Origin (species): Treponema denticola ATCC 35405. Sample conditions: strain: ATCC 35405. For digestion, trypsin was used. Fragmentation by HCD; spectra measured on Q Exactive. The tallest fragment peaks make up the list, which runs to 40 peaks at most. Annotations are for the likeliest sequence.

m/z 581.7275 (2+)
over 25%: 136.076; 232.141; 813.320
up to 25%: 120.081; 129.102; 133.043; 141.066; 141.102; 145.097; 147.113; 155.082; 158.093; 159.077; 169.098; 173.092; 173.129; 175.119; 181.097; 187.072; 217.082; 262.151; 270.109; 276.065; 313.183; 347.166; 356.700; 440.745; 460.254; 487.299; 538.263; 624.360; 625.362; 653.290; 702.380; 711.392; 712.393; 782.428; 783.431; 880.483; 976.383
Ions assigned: 175.119 (y(1) +R); 262.151 (y(2) +S); 538.263 (y(4) +FE); 653.290 (y(5) +D); 813.320 (y(6) +C(+57.02)); 976.383 (y(7) +Y); 187.072 (b(2) +DA); 158.093 (y(1)-17); 159.077 (a(2)); 217.082 (ES internal); 276.065 (C(+57.02)D internal); 120.081 (imm(F)); 133.043 (imm(C(cam))); 136.076 (imm(Y))
Top hit: DAYC(+57.02)DFESR
Posterior probability: 99%
Elemental formula: C48H67N13O19S | Mass error: +0.7 ppm | Bonds covered: 6 of 8 | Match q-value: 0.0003 | Source protein: DUF4241 domain-containing protein (TDE_0523, Q73QC0) | Neutral mass: 1161.440 Da | Residues whose order the peaks leave open: D1-A2, F6-E7